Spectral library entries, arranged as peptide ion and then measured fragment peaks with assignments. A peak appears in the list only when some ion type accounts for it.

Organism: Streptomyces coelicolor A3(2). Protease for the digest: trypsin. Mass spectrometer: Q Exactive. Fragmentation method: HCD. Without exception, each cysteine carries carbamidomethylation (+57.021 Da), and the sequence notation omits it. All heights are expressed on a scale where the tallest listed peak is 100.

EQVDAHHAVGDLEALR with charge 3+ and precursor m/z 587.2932
101.071,15 (Imm-Q)
102.055,24 (a1)
110.071,100 (Imm-H)
158.091,6 (y1-NH3)
175.118,37 (y1)
228.132,14 (int AVG)
240.096,39 (b2-H2O)
258.104,7 (b2)
271.174,7 (y2-NH3)
324.128,10 (int DAH)
359.237,23 (y3)
488.279,14 (y4)
601.360,37 (y5)
702.359,11 (y13++)
773.410,44 (y7)
799.337,7 (b7-H2O)
872.467,28 (y8)
943.510,36 (y9)
1080.582,29 (y10)
Reliability: firm

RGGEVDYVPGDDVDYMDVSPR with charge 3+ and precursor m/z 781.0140
112.087,3 (Imm-R-NH3)
127.086,4 (int PG-CO)
136.075,42 (Imm-Y)
155.079,7 (int PG)
158.092,4 (y1-NH3)
175.118,15 (y1)
187.107,4 (int VS)
251.100,8 (int DY-CO)
255.143,15 (y2-NH3)
270.106,23 (int PGD)
272.169,13 (y2)
279.096,4 (int DY)
359.201,21 (y3)
383.162,6 (b4-NH3)
385.131,48 (int PGDD)
400.188,8 (b4)
458.268,39 (y4)
484.200,9 (int PGDDV)
499.260,6 (b5)
573.295,16 (y5)
597.260,12 (b6-NH3)
599.223,15 (int PGDDVD)
614.284,100 (b6)
704.334,18 (y6)
733.311,13 (y13++)
749.349,7 (a7)
777.346,57 (b7)
848.418,52 (a8)
867.394,25 (y7)
876.413,57 (b8)
982.423,36 (y8)
1081.485,9 (y9)
1196.517,5 (y10)
1260.529,5 (b12)
1368.568,8 (y12)
1465.605,8 (y13)
Reliability: firm

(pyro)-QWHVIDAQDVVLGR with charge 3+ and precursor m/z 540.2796
101.071,9 (Imm-Q)
110.071,49 (Imm-H)
112.086,5 (Imm-R-NH3)
158.091,21 (y1-NH3)
159.075,5 (int DA-CO)
159.091,3 (Imm-W)
171.112,3 (int LG)
171.148,6 (int VV-CO)
172.107,6 (int AQ-CO)
175.118,34 (y1)
185.164,16 (int VI-CO)
187.070,3 (int DA)
199.142,5 (int VV)
200.102,3 (int AQ)
209.138,6 (int HV-CO)
213.158,6 (int VI)
215.115,17 (y2-NH3)
232.139,23 (y2)
237.133,4 (int HV)
244.091,4 (int QD)
270.179,3 (int VLG)
314.168,6 (int DVV)
328.194,13 (y3-NH3)
345.221,52 (y3)
381.679,4 (b6++)
407.179,25 (a3)
417.199,3 (b7++)
427.263,4 (y4-NH3)
435.174,100 (b3)
444.289,86 (y4)
465.243,4 (int HVID)
506.247,21 (a4)
534.242,60 (b4)
543.357,33 (y5)
619.332,4 (a5)
647.322,18 (b5)
658.382,39 (y6)
762.351,44 (b6)
769.415,5 (y7-NH3)
833.388,11 (b7)
1059.435,3 (b9-NH3)
1076.471,9 (b9)
Reliability: firm

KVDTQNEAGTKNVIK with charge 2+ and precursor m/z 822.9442
101.071,3 (Imm-Q)
101.107,6 (a1)
129.101,100 (y1-H2O)
130.085,14 (y1-NH3)
147.112,28 (y1)
186.122,9 (int NV-CO)
200.174,5 (a2)
210.159,8 (b2-H2O)
211.142,3 (b2-NH3)
214.117,9 (int NV)
228.169,6 (b2)
230.112,3 (int TQ)
260.195,25 (y2)
325.185,6 (b3-H2O)
343.194,26 (b3)
359.260,9 (y3)
444.244,6 (b4)
455.295,6 (y4-H2O)
473.302,13 (y4)
554.291,5 (b5-H2O)
572.305,7 (b5)
601.396,6 (y5)
634.814,8 (b12-H2O++)
635.311,11 (b12-NH3++)
643.814,21 (b12++)
658.341,3 (a6)
684.839,6 (b13-NH3++)
686.344,3 (b6)
693.347,19 (b13++)
709.361,11 (y13++)
749.889,12 (b14++)
758.894,9 (y14++)
813.932,11 (p-H2O++)
814.429,21 (p-NH3++)
815.392,9 (b7)
830.505,16 (y8)
886.428,10 (b8)
943.438,6 (b9)
959.542,10 (y9)
1027.474,5 (b10-NH3)
1044.483,12 (b10)
1073.585,16 (y10)
1172.574,7 (b11)
1184.604,6 (y11-NH3)
1302.684,8 (y12)
1417.712,10 (y13)
Reliability: firm